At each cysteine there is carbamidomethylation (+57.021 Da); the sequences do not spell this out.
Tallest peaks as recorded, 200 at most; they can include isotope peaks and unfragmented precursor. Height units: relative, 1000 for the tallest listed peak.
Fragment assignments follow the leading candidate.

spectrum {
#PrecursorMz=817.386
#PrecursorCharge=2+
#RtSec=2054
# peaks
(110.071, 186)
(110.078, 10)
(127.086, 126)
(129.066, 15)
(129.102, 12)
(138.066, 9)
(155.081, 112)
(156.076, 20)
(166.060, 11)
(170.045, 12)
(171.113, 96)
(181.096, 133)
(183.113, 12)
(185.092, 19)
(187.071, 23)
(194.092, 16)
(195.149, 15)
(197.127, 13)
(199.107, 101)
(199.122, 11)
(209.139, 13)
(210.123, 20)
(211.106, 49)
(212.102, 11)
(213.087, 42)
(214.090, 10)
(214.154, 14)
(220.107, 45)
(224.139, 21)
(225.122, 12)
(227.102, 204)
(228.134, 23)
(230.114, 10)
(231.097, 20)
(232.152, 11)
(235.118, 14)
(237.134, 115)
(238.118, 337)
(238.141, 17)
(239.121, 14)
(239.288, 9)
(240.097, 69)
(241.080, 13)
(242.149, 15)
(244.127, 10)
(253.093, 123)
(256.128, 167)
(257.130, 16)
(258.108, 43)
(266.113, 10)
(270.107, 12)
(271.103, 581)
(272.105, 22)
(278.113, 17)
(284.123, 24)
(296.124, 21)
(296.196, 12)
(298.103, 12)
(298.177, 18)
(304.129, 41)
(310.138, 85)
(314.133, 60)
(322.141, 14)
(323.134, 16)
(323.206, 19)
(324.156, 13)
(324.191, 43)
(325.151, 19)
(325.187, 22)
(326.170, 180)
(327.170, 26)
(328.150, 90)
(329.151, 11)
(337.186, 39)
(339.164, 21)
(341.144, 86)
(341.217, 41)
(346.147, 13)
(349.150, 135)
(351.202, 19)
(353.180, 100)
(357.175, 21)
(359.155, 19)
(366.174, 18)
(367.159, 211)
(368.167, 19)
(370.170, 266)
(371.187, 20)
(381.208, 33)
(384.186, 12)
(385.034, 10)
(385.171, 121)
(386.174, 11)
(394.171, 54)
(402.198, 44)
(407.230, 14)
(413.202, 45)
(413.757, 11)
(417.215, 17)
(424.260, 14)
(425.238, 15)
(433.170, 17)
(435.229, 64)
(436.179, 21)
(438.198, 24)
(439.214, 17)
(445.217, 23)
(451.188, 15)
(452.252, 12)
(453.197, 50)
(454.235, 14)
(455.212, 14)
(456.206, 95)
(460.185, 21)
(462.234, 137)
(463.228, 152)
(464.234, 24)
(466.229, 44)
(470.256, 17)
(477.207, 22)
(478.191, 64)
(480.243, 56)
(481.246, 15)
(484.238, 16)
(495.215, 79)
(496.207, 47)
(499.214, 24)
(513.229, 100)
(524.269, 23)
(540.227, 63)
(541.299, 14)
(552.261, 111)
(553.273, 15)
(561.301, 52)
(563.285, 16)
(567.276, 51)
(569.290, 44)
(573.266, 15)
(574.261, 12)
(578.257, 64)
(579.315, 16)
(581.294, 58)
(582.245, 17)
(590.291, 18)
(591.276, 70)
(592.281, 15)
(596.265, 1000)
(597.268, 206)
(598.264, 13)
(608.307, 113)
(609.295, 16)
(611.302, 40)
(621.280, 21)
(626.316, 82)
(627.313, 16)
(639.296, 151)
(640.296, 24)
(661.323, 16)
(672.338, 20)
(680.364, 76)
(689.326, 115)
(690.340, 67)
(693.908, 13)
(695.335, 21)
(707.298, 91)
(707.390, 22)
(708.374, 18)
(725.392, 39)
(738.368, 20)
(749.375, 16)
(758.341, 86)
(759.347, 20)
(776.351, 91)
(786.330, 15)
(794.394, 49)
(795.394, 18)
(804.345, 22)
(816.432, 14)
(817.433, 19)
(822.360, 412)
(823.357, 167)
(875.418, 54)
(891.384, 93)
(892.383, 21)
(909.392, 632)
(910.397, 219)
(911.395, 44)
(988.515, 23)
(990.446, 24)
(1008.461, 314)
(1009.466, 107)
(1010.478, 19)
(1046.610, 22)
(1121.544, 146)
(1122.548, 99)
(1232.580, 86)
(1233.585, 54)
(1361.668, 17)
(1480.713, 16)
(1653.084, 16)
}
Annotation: 271.103 [y2]; 370.170 [y3]; 499.214 [y4]; 596.265 [y5]; 822.360 [y7]; 909.392 [y8]; 1008.461 [y9]; 1121.544 [y10]; 155.081 [b2]; 256.128 [b3]; 385.171 [b4]; 513.229 [b5]; 626.316 [b6]; 253.093 [y2-H2O]; 578.257 [y5-H2O]; 707.298 [y6-H2O]; 804.345 [y7-H2O]; 891.384 [y8-H2O]; 990.446 [y9-H2O]; 1232.580 [y11-NH3]; 238.118 [b3-H2O]; 367.159 [b4-H2O]; 495.215 [b5-H2O]; 496.207 [b5-NH3]; 608.307 [b6-H2O]; 794.394 [b8-H2O]; 127.086 [a2]; 228.134 [a3]; 357.175 [a4]; 171.113 [int(PT-CO)]; 181.096 [int(PT-H2O)]; 185.092 [int(SP)]; 199.107 [int(PT)]; 209.139 [int(VH-CO)]; 213.087 [int(TE-H2O)]; 214.154 [int(QL-CO)]; 227.102 [int(PE)]; 230.114 [int(EQ-CO)]; 231.097 [int(TE)]; 237.134 [int(VH)]; 240.097 [int(EQ-H2O)]; 242.149 [int(QL)]; 258.108 [int(EQ)]; 296.124 [int(SPE-H2O)]; 310.138 [int(PTE-H2O)]; 314.133 [int(SPE)]; 324.156 [int(PEP)]; 326.170 [int(PEV)]; 328.150 [int(PTE)]; 341.144 [int(TEQ-H2O)]; 341.217 [int(QLV)]; 359.155 [int(TEQ)]; 366.174 [int(EVH)]; 413.202 [int(VSPE)]; 453.197 [int(PEPE)]; 455.212 [int(EPEV)]; 456.206 [int(PTEQ)]; 463.228 [int(PEVH)]; 470.256 [int(EQLV)]; 552.261 [int(PEPEV)]; 569.290 [int(PTEQL)]; 689.326 [int(PEPEVH)]; 110.071 [imm. H]; 214.090 [int(TE-H2O) M+1]; 239.121 [b3-H2O M+1]; 257.130 [b3 M+1]; 272.105 [y2 M+1]; 329.151 [int(PTE) M+1]; 386.174 [b4 M+1]; 464.234 [int(PEVH) M+1]; 597.268 [y5 M+1]; 627.313 [b6 M+1]; 795.394 [b8-H2O M+1]; 823.357 [y7 M+1]; 892.383 [y8-H2O M+1]; 910.397 [y8 M+1]; 911.395 [y8 M+2]; 1009.466 [y9 M+1]; 1010.478 [y9 M+2]; 1122.548 [y10 M+1]; 1233.585 [y11-NH3 M+1]
Top candidate: GPTEQLVSPEPEVHD (secure, 99%)
Modified residues: none; Share of listed intensity explained: 73%; Bond coverage: 11 of 14; From protein: Protein phosphatase 1A (PPM1A, P35813); Position in protein: 209-223; Organism: Homo sapiens; Observed mass: 1632.757 Da; Order taken from the database: G1-P2, P9-E10, H14-D15

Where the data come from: The sample material stems from Homo sapiens. Tandem mass spectra were obtained by HCD.